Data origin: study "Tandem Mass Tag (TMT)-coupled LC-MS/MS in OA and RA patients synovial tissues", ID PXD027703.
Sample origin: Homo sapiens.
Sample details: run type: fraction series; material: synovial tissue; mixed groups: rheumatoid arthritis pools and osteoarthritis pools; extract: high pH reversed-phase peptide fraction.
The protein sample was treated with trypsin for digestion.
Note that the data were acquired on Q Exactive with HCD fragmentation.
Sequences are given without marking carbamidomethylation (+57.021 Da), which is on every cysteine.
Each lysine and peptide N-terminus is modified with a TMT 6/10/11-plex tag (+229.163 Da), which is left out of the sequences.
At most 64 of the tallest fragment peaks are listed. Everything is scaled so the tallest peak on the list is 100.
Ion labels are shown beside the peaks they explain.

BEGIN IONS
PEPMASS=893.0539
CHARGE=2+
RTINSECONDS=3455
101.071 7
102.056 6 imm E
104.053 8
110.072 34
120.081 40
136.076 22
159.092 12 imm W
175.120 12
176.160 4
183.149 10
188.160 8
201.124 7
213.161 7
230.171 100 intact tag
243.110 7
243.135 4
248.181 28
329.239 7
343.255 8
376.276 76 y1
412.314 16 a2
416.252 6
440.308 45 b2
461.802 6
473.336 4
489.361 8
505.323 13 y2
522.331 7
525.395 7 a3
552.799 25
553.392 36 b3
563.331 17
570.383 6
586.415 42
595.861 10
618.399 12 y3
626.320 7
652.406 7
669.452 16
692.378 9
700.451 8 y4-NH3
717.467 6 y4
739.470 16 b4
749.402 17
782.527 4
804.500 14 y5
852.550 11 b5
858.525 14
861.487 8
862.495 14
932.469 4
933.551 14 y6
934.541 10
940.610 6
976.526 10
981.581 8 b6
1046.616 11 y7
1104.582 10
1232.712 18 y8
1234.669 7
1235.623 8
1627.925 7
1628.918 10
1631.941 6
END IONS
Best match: PLIWIESVIEK - 99%
Mods: only the fixed ones
Molecular formula: C80[13C]8H143N15[15N]2O21
Calculated monoisotopic mass: 1784.0854 Da
Precursor error: +4.4 ppm
Matched intensity: 45%
Bond coverage: 9 of 10
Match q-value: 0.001
Precursor neutral mass: 1784.093 Da
Order not shown by the fragments: P1-L2